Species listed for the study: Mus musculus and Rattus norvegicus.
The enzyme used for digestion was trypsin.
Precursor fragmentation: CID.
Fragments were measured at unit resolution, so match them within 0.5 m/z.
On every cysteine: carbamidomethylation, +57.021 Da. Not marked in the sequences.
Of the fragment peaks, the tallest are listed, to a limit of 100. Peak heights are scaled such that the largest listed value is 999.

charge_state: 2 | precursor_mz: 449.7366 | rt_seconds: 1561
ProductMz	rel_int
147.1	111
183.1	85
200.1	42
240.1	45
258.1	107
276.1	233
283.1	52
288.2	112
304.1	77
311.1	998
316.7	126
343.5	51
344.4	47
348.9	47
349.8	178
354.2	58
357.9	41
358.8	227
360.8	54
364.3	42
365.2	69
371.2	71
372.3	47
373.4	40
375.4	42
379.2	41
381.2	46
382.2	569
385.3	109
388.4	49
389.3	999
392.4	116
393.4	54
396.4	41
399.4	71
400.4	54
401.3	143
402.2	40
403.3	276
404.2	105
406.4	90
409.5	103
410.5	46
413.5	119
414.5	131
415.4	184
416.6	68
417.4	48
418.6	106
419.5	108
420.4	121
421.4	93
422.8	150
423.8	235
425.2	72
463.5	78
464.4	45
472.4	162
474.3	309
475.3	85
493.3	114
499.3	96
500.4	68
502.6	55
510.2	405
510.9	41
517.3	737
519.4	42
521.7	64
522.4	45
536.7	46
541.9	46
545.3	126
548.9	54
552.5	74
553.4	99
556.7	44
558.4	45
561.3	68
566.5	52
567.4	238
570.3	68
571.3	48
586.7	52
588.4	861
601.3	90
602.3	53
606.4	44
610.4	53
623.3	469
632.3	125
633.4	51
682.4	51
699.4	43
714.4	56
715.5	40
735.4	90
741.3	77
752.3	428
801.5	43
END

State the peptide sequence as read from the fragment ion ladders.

Precursor neutral mass is 897.459 Da (m/z 449.7366, charge state 2+).

Beginning at water plus a proton (19.018), read the y ions from the C-terminus:
y1 147.1: +128.1 = K/Q
y2 276.1: +129.0 = E
y3 389.3: +113.2 = L/I
y4 517.3: +128.0 = K/Q
y5 588.4: +71.1 = A
Beyond the last y ion, up to the whole peptide (MH+): 310.1 = tentatively F + Y, or M(+15.99) + Y, order unknown

Series: b; read from: N-terminus; start: a proton (1.007):
b? 183.1: +182.1 = an unread stretch
b? 311.1: +128.0 = K/Q
b? 382.2: +71.1 = A
b? 510.2: +128.0 = K/Q
b? 623.3: +113.1 = L/I
b? 752.3: +129.0 = E
The gap from the last b ion to the whole peptide (MH+, less water) is 128.2, which corresponds to K/Q

So far the sequence reads [gap 182.1](K/Q)A(K/Q)LE(K/Q), with masses in place of the unread parts. Each L may be isoleucine.

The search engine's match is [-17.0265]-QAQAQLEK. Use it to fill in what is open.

- [-17.0265]-QA: calculated 182.069, observed 182.1
Whole peptide: calculated 897.456 Da, measured 897.459.

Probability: 99%
Ions assigned:
- y1 +K, 147.1
- y2 +E, 276.1
- y3 +L, 389.3
- y4 +Q, 517.3
- y5 +A, 588.4
- y6²⁺ +Q, 358.8
- b2 +[-17.0265]-QA, 183.1
- b3 +Q, 311.1
- b4 +A, 382.2
- b5 +Q, 510.2
- b6 +L, 623.3
- b7 +E, 752.3
- y2-H2O, 258.1
- y3-H2O, 371.2
- y4-H2O, 499.3
- y5-H2O, 570.3
- y6-NH3, 699.4
- b4-NH3, 365.2
- b5-NH3, 493.3
- b7-NH3, 735.4
- a3, 283.1